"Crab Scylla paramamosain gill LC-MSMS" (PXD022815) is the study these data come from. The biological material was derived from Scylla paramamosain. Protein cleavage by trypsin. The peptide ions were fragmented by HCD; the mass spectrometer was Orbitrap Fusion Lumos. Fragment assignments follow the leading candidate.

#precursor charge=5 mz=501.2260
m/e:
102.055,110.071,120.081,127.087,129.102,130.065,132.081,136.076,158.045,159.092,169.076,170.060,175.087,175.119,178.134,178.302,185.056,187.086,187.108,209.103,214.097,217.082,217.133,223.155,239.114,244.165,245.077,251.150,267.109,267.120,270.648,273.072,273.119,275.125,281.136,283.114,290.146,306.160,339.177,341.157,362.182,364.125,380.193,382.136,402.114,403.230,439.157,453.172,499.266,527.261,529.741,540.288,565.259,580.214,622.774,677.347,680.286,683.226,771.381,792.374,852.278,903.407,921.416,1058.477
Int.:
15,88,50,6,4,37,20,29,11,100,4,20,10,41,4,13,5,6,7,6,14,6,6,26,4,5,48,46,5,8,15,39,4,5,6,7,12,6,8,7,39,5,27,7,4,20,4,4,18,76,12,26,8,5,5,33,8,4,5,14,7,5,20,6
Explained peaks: 175.119 [y1 +R], 290.146 [y2 +D], 403.230 [y3 +I], 540.288 [y4 +H], 270.648 [y4^2], 677.347 [y5 +H], 339.177 [y5^2], 792.374 [y6 +D], 921.416 [y7 +E], 1058.477 [y8 +H], 529.741 [y8^2], 565.259 [y9^2 +A], 622.774 [y10^2 +D], 680.286 [y11^2 +D], 251.150 [b2 +HL], 380.193 [b3 +E], 527.261 [b4 +F], 771.381 [b6 +PF], 273.119 [y2-17], 903.407 [y7-18], 362.182 [b3-18], 223.155 [a2], 499.266 [a4], 209.103 [int. AH], 217.082 [int. ED-28], 239.114 [int. HE-28], 245.077 [int. ED], 267.109 [int. HE], 275.125 [int. HH], 364.125 [int. HED-18], 382.136 [int. HED], 439.157 [int. DDAH], 453.172 [int. DAHE], 102.055 [imm(E)], 110.071 [imm(H)], 120.081 [imm(F)], 159.092 [imm(W)]
ID: HLEFPFWWDDAHEDHHIDR
Est. probability: 99%
Other candidates: none close
Modified residues: none; Elemental formula: C116H148N32O32; Intensity explained: 74%; Backbone bonds with an ion: 15 of 18; Measured neutral mass: 2501.094 Da; Specificity: one end was not made by the enzyme; Order not shown by the fragments: H1-L2, P5-F6